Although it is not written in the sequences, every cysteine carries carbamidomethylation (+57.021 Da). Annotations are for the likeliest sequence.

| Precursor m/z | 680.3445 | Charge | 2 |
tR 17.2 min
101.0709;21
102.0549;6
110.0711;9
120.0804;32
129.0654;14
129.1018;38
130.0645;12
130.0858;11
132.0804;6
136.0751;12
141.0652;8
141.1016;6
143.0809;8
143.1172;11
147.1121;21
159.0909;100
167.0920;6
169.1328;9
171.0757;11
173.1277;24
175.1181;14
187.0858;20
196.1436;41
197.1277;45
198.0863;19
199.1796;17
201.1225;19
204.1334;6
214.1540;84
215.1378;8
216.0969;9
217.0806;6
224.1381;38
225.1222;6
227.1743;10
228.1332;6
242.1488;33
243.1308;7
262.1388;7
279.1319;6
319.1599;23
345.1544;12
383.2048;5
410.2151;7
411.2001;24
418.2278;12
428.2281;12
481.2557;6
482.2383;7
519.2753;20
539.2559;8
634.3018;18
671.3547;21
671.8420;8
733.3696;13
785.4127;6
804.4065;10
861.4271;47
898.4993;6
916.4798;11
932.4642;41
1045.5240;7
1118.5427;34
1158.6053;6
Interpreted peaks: a1 (101.0709) | internal AG (129.0654) | y1-H2O (129.1018) | y1-NH3 (130.0858) | y1 (147.1121) | imm. W (159.0909) | internal TV-CO (173.1277) | internal TV (201.1225) | a2 (214.1540) | internal DT (217.0806) | b2-H2O (224.1381) | b2-NH3 (225.1222) | internal GAV (228.1332) | b2 (242.1488) | y2 (262.1388) | y3 (319.1599) | b3-H2O (410.2151) | b3-NH3 (411.2001) | y4 (418.2278) | b3 (428.2281) | b4-H2O (481.2557) | b4-NH3 (482.2383) | y5 (519.2753) | b5-NH3 (539.2559) | y6 (634.3018) | y7 (733.3696) | y8 (804.4065) | y9 (861.4271) | y10 (932.4642) | y11 (1118.5427)
Likeliest peptide: QLWAGAVDTVGDK - 99%
Modified residues: none; Formula: C60H94N16O20; Monoisotopic mass: 1358.6830 Da; Measured neutral mass: 1358.674 Da

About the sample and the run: The digest was prepared with trypsin. Note that the data were acquired on Q Exactive HF with HCD fragmentation.